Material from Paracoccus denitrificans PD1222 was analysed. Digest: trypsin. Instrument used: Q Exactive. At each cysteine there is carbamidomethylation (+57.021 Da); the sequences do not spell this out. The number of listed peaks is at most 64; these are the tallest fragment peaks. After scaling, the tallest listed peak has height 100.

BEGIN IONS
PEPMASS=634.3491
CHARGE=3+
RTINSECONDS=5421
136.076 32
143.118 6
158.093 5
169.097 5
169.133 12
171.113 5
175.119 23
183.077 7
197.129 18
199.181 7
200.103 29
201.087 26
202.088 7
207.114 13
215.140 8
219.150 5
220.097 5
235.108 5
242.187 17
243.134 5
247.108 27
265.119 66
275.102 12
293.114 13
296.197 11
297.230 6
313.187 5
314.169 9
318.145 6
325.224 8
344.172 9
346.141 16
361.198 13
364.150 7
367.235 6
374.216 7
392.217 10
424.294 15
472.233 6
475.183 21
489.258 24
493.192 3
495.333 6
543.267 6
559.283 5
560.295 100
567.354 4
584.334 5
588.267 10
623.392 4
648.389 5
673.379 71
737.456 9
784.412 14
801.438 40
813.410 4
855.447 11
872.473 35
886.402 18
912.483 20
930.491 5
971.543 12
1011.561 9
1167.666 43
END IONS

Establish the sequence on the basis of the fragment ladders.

The 3+ precursor at m/z 634.3491 corresponds to a neutral mass of 1900.025 Da.

Take water plus a proton (19.018) as the start and read the y series from the C-terminus:
y1 175.119: +156.101 = R
y2 361.198: +186.079 = W
y3 489.258: +128.060 = Q
y4 560.295: +71.037 = A
y5 673.379: +113.084 = L/I
y6 801.438: +128.059 = Q
y7 872.473: +71.035 = A
y8 971.543: +99.070 = V
y10 1167.666: +196.123 = a gap that fits P + V (order open)
Spacing between the final y ion and MH+: 733.37 = residues not identified by this step

b ions read from the N-terminal end; the starting point is a proton (1.007):
b2 293.114: +292.107 = a gap that fits E + Y (order open)
b3 364.150: +71.036 = A
b4 493.192: +129.042 = E
b 930.491: +437.299 = residues not identified by this step

The complement of y 1167.666 lies 241.18 from b 493.192: a gap that fits K + L/I (order open)

What the steps support is {292.107}AE{241.18}{196.123}VAQLAQWR; they leave the rest open. Read L as L or I.

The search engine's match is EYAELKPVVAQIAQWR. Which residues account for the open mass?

The gap of 292.107 is EY, calculated 292.106.
The gap of 241.18 is LK, calculated 241.179.
The gap of 196.123 is PV, calculated 196.121.
Total: 1900.021 Da calculated, 1900.025 Da from the precursor.

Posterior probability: 0.99
Peaks accounted for:
- 560.295: y4
- 673.379: y5
- 265.119: a2
- 1167.666: y10
- 801.438: y6
- 872.473: y7
- 136.076: imm. Y
- 200.103: int. AQ
- 201.087: int. AE
- 489.258: y3
- 175.119: y1
- 475.183: b4-H2O
- 912.483: b8-H2O
- 197.129: int. PV
- 242.187: int. LK
- 346.141: b3-H2O
- 424.294: int. KPVV
- 784.412: y6-NH3
- 293.114: b2
- 207.114: int. YA-CO
- 361.198: y2
- 169.133: int. PV-CO
- 275.102: b2-H2O
- 971.543: y8
- 296.197: int. PVV
- 855.447: y7-NH3
- 588.267: b5-H2O
- 1011.561: b9-H2O
- 314.169: int. AEL
- 344.172: y2-NH3
- 215.140: int. EL-CO
- 325.224: int. KPV
- 183.077: int. AE-H2O
- 364.150: b3
- 472.233: y3-NH3
- 367.235: int. PVVA
- 143.118: int. VA-CO
- 543.267: y4-NH3
- 171.113: int. VA
- 158.093: y1-NH3
- 243.134: int. EL
- 584.334: y10++
- 313.187: int. AQI
- 648.389: y11++
- 930.491: b8
- 235.108: int. YA
- 813.410: b7-H2O
- 493.192: b4